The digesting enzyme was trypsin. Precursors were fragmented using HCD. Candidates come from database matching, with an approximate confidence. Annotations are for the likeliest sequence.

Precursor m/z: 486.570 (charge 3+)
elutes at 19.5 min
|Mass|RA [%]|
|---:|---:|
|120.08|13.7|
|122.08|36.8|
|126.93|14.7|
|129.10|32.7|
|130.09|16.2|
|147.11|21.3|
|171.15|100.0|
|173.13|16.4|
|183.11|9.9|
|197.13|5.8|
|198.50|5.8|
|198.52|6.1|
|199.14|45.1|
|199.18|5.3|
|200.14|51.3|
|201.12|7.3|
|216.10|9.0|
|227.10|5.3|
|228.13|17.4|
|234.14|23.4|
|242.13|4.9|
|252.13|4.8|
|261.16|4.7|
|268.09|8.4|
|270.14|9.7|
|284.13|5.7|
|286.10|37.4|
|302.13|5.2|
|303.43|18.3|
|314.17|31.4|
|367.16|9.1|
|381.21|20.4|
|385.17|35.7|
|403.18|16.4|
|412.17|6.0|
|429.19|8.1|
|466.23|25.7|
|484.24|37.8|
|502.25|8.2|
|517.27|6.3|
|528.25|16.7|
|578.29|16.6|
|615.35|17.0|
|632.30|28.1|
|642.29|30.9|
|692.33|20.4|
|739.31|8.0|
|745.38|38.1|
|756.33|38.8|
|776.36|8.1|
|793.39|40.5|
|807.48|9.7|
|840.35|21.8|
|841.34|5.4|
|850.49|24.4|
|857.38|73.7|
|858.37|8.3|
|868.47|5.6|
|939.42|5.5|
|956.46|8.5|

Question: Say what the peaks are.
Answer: 147.11 = y1 +K | 234.14 = y2 +S | 381.21 = y3 +F | 528.25 = y4 +M[Oxidation] | 642.29 = y5 +N | 756.33 = y6 +N | 857.38 = y7 +T | 429.19 = y7++ | 956.46 = y8 +V | 199.14 = b2 +VV | 314.17 = b3 +D | 502.25 = b5 +ST | 129.10 = y1-H2O | 130.09 = y1-NH3 | 578.29 = y5-CH4SO | 692.33 = y6-CH4SO | 739.31 = y6-NH3 | 793.39 = y7-CH4SO | 840.35 = y7-NH3 | 939.42 = y8-NH3 | 484.24 = b5-H2O | 171.15 = a2 | 173.13 = TV-CO internal | 183.11 = TV-H2O internal | 201.12 = TV internal | 216.10 = TN internal | 284.13 = VDS-H2O internal | 302.13 = VDS internal | 403.18 = VDST internal | 120.08 = imm(F)

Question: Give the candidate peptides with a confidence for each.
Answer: VVDSTVTNNM[Oxidation]FSK (confidence 0.99)

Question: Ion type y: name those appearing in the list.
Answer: y1, y2, y3, y4, y5, y6, y7 and y8.

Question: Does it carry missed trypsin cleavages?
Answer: None present.